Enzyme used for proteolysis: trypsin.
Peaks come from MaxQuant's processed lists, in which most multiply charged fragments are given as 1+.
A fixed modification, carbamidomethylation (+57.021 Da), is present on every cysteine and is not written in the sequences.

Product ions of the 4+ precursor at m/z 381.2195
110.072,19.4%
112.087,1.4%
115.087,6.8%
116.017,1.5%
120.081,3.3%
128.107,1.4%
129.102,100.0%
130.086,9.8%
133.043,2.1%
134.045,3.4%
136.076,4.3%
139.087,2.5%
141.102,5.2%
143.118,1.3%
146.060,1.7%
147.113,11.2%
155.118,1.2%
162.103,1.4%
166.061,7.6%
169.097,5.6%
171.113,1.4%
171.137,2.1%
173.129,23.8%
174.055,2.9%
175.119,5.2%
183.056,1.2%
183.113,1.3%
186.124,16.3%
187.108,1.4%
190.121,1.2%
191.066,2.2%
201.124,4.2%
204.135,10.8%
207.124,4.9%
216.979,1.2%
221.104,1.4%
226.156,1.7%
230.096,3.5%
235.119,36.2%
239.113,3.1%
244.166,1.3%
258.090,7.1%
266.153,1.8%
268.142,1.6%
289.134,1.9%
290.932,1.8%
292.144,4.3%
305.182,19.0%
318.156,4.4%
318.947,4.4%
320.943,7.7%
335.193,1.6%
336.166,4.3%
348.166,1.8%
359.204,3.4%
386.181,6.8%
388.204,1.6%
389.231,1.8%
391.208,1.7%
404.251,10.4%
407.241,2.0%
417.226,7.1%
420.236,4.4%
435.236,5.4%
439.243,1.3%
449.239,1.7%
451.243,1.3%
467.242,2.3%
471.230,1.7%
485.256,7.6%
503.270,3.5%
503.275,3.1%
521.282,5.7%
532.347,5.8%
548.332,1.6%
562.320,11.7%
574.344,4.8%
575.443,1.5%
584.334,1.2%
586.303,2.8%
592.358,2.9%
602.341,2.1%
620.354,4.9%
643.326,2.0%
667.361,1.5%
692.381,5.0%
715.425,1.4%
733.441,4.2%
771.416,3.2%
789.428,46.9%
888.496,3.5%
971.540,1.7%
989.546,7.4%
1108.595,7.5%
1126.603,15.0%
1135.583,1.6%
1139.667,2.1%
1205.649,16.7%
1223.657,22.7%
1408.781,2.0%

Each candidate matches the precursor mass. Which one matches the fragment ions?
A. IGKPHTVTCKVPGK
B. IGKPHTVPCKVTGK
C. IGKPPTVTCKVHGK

Choose B, IGKPHTVPCKVTGK. Totals of matched b and y ions: 10 for A, 14 for B and 7 for C.

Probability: 0.99
Annotated peaks: 110.072 H immonium | 129.102 y1-H2O | 130.086 y1-NH3 | 133.043 C(cam) immonium | 141.102 b3-H2O(2+) | 143.118 a2 | 147.113 y1 | 171.113 b2 | 186.124 y2-H2O | 187.108 y2-NH3 | 190.121 b4-NH3(2+) | 204.135 y2 | 305.182 y3 | 318.156 PHT-H2O internal | 336.166 PHT internal | 388.204 CKV internal | 404.251 y4 | 420.236 GKPH internal | 435.236 PHTV internal | 485.256 VPCK internal | 532.347 y5 | 586.303 PCKVT internal | 643.326 PCKVTG internal | 692.381 y6 | 715.425 b7-H2O | 733.441 b7 | 771.416 y7-H2O | 789.428 y7 | 888.496 y8 | 971.540 y9-H2O | 989.546 y9 | 1108.595 y10-H2O | 1126.603 y10 | 1205.649 y11-H2O | 1223.657 y11 | 1408.781 y13